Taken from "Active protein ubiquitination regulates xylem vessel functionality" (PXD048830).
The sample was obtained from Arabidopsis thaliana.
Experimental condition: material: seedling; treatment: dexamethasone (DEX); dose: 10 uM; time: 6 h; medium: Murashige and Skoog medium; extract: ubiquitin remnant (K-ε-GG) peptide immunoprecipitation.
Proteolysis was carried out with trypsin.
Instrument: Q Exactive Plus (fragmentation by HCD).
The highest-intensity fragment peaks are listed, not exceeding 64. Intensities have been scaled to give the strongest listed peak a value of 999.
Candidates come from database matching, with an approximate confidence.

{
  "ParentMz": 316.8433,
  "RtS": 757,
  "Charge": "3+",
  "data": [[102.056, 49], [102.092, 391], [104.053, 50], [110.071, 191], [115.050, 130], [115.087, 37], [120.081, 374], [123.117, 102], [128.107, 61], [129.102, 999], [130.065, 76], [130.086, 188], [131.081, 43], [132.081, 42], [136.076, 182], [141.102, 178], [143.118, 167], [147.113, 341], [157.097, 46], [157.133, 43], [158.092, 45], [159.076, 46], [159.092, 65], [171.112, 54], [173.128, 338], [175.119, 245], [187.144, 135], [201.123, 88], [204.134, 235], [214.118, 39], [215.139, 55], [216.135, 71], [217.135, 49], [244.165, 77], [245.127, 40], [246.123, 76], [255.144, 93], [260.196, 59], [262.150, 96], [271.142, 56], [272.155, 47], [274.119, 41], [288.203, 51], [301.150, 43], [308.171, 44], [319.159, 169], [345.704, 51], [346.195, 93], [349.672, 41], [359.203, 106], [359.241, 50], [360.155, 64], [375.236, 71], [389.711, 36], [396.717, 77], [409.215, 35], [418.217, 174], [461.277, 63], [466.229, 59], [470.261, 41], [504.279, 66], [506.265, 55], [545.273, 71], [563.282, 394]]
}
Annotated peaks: 129.102 is y1-H2O; 563.282 is y5; 120.081 is Imm-F; 147.113 is y1; 204.134 is y2; 130.086 is y1-NH3; 418.217 is y8++; 319.159 is y3; 143.118 is a2; 346.195 is y6++; 360.155 is int. PFN(+0.98); 466.229 is y4; 171.112 is b2; 301.150 is y3-H2O; 389.711 is y7++; 409.215 is y8-H2O++
Rank 1: IGSKPFN(+0.98)GK (0.99)
Mods: deamidation on N7 | Chemical formula: C43H69N11O13 | Calculated mass: 947.5076 Da | Mass error: +0.5 ppm | Intensity explained: 45% | Bond coverage: 8 of 8 | Measured neutral mass: 947.508 Da